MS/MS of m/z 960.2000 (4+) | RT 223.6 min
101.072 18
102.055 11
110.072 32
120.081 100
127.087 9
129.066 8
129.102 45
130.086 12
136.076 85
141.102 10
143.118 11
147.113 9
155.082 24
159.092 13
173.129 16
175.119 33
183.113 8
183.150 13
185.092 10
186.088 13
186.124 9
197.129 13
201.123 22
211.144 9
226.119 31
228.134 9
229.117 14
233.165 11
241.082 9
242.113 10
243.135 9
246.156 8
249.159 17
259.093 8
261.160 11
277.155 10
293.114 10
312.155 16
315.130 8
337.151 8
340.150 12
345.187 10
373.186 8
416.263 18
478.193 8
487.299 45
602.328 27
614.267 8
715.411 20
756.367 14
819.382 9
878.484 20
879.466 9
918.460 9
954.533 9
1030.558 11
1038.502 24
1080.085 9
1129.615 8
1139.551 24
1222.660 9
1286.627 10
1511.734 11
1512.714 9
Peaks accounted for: Imm-Q at 101.072, Imm-E at 102.055, Imm-F at 120.081, PG-CO internal at 127.087, GA internal at 129.066, Imm-Y at 136.076, PG internal at 155.082, VT-CO internal at 173.129, y1 at 175.119, VT-H2O internal at 183.113, GQ internal at 186.088, VT internal at 201.123, QP internal at 226.119, QV internal at 228.134, VE internal at 229.117, y2 at 246.156, a2 at 249.159, b2 at 277.155, YE internal at 293.114, EGQ internal at 315.130, PGAF internal at 373.186, y4 at 416.263, YEGQ internal at 478.193, y5 at 487.299, y6 at 602.328, y7 at 715.411, y14++ at 756.367, b7 at 819.382, b8 at 918.460, y9 at 1038.502, y10 at 1139.551, y11 at 1286.627, y14 at 1511.734
Best candidate: IYEGQVEVTGDEYNVESIDGQPGAFTC[Carbamidomethyl]YLDAGLAR via the M+1 peak
Conf.: 90%
Alternative assignments: -
Backbone bonds with an ion: 13 of 34; Neutral mass: 3836.771 Da (M+1 peak); Residues the ladder does not order: I1-Y2, E3-E7, T9-Q21, P22-A24, C27-Y28, G32-L33

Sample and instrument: The sample analysed here came from Homo sapiens. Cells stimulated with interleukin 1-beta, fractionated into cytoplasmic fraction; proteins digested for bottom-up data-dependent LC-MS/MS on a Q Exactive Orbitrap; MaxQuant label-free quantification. Sample details: strain: HUVEC (primary human umbilical vein endothelial cells); material: endothelial cells; treatment: interleukin 1-beta; extract: cytoplasmic fraction; method: Q Exactive, data-dependent acquisition, label-free. Digestion of the proteins employed trypsin. Fragmented using HCD.